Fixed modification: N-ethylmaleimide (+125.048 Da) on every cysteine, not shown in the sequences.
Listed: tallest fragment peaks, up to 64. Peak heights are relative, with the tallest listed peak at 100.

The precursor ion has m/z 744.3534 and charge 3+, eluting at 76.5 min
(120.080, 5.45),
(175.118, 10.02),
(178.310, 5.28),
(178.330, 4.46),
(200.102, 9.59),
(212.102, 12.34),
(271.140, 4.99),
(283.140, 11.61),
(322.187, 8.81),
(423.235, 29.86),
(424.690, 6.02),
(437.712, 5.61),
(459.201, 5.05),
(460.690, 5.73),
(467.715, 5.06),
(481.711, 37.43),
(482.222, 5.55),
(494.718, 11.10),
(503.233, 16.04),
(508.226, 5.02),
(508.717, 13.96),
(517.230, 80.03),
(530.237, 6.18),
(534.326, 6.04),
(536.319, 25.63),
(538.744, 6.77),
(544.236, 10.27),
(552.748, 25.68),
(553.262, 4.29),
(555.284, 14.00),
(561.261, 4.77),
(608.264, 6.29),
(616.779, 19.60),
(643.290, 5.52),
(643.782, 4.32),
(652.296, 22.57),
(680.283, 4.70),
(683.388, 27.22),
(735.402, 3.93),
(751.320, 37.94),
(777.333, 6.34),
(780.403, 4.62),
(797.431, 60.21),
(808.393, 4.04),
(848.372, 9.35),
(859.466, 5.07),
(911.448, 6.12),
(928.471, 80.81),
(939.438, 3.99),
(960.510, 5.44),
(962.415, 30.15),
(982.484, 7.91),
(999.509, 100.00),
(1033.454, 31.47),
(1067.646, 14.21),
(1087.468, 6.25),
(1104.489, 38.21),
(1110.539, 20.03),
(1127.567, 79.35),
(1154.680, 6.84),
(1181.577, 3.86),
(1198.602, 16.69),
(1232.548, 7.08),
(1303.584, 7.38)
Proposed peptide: INHSCAPNAAQAMNFITFR - 0.99
Modifications: only the fixed ones
Monoisotopic mass: 2230.0412 Da
Mass error: -1.3 ppm
Matched intensity: 87%
Bonds covered: 14 of 18
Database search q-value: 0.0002
Measured neutral mass: 2230.038 Da
Stretches of unproven order: I1-C5
Labelled peaks:
(120.080, 5.45) (immonium F),
(175.118, 10.02) (y1),
(178.310, 5.28) (none),
(178.330, 4.46) (none),
(200.102, 9.59) (int. AQ),
(212.102, 12.34) (int. PN),
(271.140, 4.99) (int. AAQ),
(283.140, 11.61) (int. APN),
(322.187, 8.81) (y2),
(423.235, 29.86) (y3),
(424.690, 6.02) (b7²⁺),
(437.712, 5.61) (none),
(459.201, 5.05) (none),
(460.690, 5.73) (none),
(467.715, 5.06) (none),
(481.711, 37.43) (b8²⁺),
(482.222, 5.55) (none),
(494.718, 11.10) (none),
(503.233, 16.04) (none),
(508.226, 5.02) (b9-H2O²⁺),
(508.717, 13.96) (b9-NH3²⁺),
(517.230, 80.03) (b9²⁺),
(530.237, 6.18) (none),
(534.326, 6.04) (none),
(536.319, 25.63) (y4),
(538.744, 6.77) (none),
(544.236, 10.27) (b10-NH3²⁺),
(552.748, 25.68) (b10²⁺),
(553.262, 4.29) (none),
(555.284, 14.00) (y9-H2O²⁺),
(561.261, 4.77) (none),
(608.264, 6.29) (b11-NH3²⁺),
(616.779, 19.60) (b11²⁺),
(643.290, 5.52) (b12-H2O²⁺),
(643.782, 4.32) (b12-NH3²⁺),
(652.296, 22.57) (b12²⁺),
(680.283, 4.70) (b5),
(683.388, 27.22) (y5),
(735.402, 3.93) (none),
(751.320, 37.94) (b6),
(777.333, 6.34) (none),
(780.403, 4.62) (y6-NH3),
(797.431, 60.21) (y6),
(808.393, 4.04) (none),
(848.372, 9.35) (b7),
(859.466, 5.07) (none),
(911.448, 6.12) (y7-NH3),
(928.471, 80.81) (y7),
(939.438, 3.99) (none),
(960.510, 5.44) (none),
(962.415, 30.15) (b8),
(982.484, 7.91) (y8-NH3),
(999.509, 100.00) (y8),
(1033.454, 31.47) (b9),
(1067.646, 14.21) (none),
(1087.468, 6.25) (b10-NH3),
(1104.489, 38.21) (b10),
(1110.539, 20.03) (y9-NH3),
(1127.567, 79.35) (y9),
(1154.680, 6.84) (none),
(1181.577, 3.86) (y10-NH3),
(1198.602, 16.69) (y10),
(1232.548, 7.08) (b11),
(1303.584, 7.38) (b12)

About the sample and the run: The study covers Yarrowia lipolytica and Rhodotorula toruloides. Experimental condition: strain: IFO0880; material: cells; method: label-free data-dependent acquisition, Orbitrap Fusion Lumos. Peptides were generated by digestion with trypsin. The spectra were recorded with HCD fragmentation.